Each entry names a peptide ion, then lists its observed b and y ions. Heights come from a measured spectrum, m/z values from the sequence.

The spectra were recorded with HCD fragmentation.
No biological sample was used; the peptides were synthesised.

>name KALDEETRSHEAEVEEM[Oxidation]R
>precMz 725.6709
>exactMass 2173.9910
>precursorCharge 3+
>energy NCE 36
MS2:
175.1190 390 [y1]
200.1394 390 [b2]
313.2234 244 [b3]
322.1544 342 [y2]
428.2504 220 [b4]
451.1969 122 [y3]
648.8126 366 [b11(2+)]
679.3079 73 [y5]
684.3311 342 [b12(2+)]
745.3386 415 [y12(2+)]
748.8524 293 [b13(2+)]
798.3867 220 [b14(2+)]
809.8599 146 [y13(2+)]
862.9080 98 [b15(2+)]
874.3812 585 [y14(2+)]
879.3876 244 [y7]
927.4292 122 [b16(2+)]
931.8947 463 [y15(2+)]
988.4367 854 [y16(2+)]
1023.9553 1000 [y17(2+)]
$$$$

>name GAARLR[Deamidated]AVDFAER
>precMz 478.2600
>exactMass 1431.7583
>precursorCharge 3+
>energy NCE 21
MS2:
129.0659 70 [b2]
175.1190 20 [y1]
200.1030 10 [b3]
261.6372 90 [y4(2+)]
304.1616 60 [y2]
313.6903 90 [b6(2+)]
319.1506 90 [y5(2+)]
349.2088 100 [b7(2+)]
356.2041 30 [b4]
368.6848 120 [y6(2+)]
375.1987 250 [y3]
398.7430 80 [b8(2+)]
404.2034 40 [y7(2+)]
456.2565 80 [b9(2+)]
469.2881 30 [b5]
482.7460 10 [y8(2+)]
522.2671 380 [y4]
529.7907 10 [b10(2+)]
539.2880 10 [y9(2+)]
617.3386 30 [y10(2+)]
626.3733 100 [b6]
637.2940 1000 [y5]
652.8571 340 [y11(2+)]
697.4104 260 [b7]
736.3624 170 [y6]
796.4788 40 [b8]
807.3995 170 [y7]
911.5057 30 [b9]
$$$$

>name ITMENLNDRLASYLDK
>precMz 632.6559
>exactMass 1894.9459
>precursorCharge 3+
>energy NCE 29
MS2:
147.1128 70 [y1]
215.1390 250 [b2]
262.1397 110 [y2]
375.2238 40 [y3]
538.2871 30 [y4]
597.8093 60 [y10(2+)]
625.3192 60 [y5]
654.3513 50 [y11(2+)]
696.3563 20 [y6]
711.3728 200 [y12(2+)]
775.8941 360 [y13(2+)]
841.4143 1000 [y14(2+)]
891.9382 750 [y15(2+)]
965.5414 30 [y8]
$$$$

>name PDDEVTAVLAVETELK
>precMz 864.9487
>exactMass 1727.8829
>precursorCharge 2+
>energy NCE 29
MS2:
213.0870 110 [b2]
260.1969 110 [y2]
328.1139 320 [b3]
457.1565 680 [b4]
490.2871 120 [y4]
556.2249 550 [b5]
619.3297 180 [y5]
657.2726 150 [b6]
718.3981 190 [y6]
728.3098 210 [b7]
789.4352 380 [y7]
827.3781 160 [b8]
902.5193 600 [y8]
940.4622 40 [b9]
1001.5878 440 [y9]
1011.4993 50 [b10]
1072.6249 500 [y10]
1173.6725 1000 [y11]
1272.7410 240 [y12]
1401.7836 50 [y13]
1516.8104 110 [y14]
$$$$

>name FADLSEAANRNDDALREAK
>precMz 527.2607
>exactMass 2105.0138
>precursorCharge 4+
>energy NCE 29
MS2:
147.1128 20 [y1]
218.1499 90 [y2]
219.1128 200 [b2]
334.1397 130 [b3]
344.2110 20 [y6(2+)]
401.7245 40 [y7(2+)]
481.9148 30 [y13(3+)]
524.9290 30 [y14(3+)]
553.9397 420 [y15(3+)]
591.6344 250 [y16(3+)]
594.3100 30 [y10(2+)]
629.9767 720 [y17(3+)]
630.2977 370 [b17(3+)]
651.3315 70 [y11(2+)]
653.6557 350 [y18(3+)]
686.8500 220 [y12(2+)]
722.3686 370 [y13(2+)]
786.8899 260 [y14(2+)]
830.4059 1000 [y15(2+)]
886.9479 60 [y16(2+)]
$$$$